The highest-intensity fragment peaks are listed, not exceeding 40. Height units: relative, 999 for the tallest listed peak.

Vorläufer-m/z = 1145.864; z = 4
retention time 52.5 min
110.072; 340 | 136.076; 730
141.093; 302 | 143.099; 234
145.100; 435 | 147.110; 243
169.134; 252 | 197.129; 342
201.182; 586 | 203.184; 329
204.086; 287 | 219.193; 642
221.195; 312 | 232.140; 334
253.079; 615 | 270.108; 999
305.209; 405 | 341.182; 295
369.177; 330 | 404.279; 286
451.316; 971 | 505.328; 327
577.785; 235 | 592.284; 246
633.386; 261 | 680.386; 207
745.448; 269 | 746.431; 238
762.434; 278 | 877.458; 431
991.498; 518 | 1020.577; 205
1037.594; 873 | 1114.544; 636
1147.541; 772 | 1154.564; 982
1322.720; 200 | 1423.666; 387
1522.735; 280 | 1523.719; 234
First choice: [iTRAQ8plex]-TVQENNYPGDVPVIENEYK[iTRAQ8plex]PILHGEVPLFNDK[iTRAQ8plex]
P(correct): 90%
Alternative assignments: none
Modifications: an iTRAQ 8-plex tag on the N-terminus, an iTRAQ 8-plex tag on K19 and an iTRAQ 8-plex tag on K32
Molecular formula: C187[13C]21H323N50[15N]3O62
Calculated monoisotopic mass: 4579.4367 Da
Explained intensity: 36%
Observed mass: 4579.427 Da
Assigned peaks:
451.316  y1
680.386  y3
1037.594  y6
1322.720  y9
1020.577  y21(3+)
505.328  b2
633.386  b3
762.434  b4
270.108  internal-PGD
369.177  internal-PGDV
110.072  immonium H
136.076  immonium Y
305.209  tag ion

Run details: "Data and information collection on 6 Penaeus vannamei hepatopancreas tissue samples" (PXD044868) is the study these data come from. Species of origin: Penaeus vannamei. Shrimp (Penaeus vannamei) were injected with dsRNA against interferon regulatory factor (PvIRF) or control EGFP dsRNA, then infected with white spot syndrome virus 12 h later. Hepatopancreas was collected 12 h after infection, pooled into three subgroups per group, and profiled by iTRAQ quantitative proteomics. The sample: material: hepatopancreas; treatment: white spot syndrome virus infection; time: 12 h post infection. Enzyme: trypsin. The mass spectrometer was Q Exactive HF.